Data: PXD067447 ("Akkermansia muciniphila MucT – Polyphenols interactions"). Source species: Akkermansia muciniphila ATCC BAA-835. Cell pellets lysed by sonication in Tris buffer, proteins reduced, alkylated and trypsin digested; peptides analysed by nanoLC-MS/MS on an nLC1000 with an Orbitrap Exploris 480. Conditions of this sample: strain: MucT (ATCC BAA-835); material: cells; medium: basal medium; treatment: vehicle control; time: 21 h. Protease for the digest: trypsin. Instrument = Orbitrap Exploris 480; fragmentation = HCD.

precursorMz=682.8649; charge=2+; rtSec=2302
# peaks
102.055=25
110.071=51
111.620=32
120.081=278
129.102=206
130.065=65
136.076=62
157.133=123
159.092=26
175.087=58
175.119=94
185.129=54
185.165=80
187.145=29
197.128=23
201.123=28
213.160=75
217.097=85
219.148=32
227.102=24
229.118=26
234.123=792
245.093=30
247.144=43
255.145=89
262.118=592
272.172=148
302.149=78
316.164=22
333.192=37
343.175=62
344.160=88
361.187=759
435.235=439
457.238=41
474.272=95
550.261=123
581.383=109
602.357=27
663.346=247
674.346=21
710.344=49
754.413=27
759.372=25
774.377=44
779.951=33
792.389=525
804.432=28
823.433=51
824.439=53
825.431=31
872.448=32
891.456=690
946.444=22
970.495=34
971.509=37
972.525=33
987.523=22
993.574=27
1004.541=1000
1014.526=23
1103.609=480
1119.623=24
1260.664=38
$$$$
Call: NFVLVELDYPR - near certain
Modified residues: none
Formula: C64H97N15O18
Error: +1.2 ppm
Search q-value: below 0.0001
Protein match: Thioredoxin domain (Amuc_0147, B2ULU7)
Residues: 74-84
Species: Akkermansia muciniphila
Neutral mass: 1363.715 Da
Stretches of unproven order: N1-F2
Labelled peaks:
1004.541 y8
234.123 a2
361.187 b3
891.456 y7
262.118 b2
792.389 y6
1103.609 y9
435.235 y3
120.081 imm(F)
663.346 y5
272.172 y2
550.261 y4
474.272 b4
175.119 y1
255.145 y2-NH3
344.160 b3-NH3
185.165 internal-VL-CO
213.160 internal-VL
136.076 imm(Y)
343.175 b3-H2O
774.377 y6-H2O
247.144 internal-FV
333.192 a3
219.148 internal-FV-CO
245.093 b2-NH3
201.123 internal-VE-CO
229.118 internal-VE
102.055 imm(E)
674.346 precursor-NH3++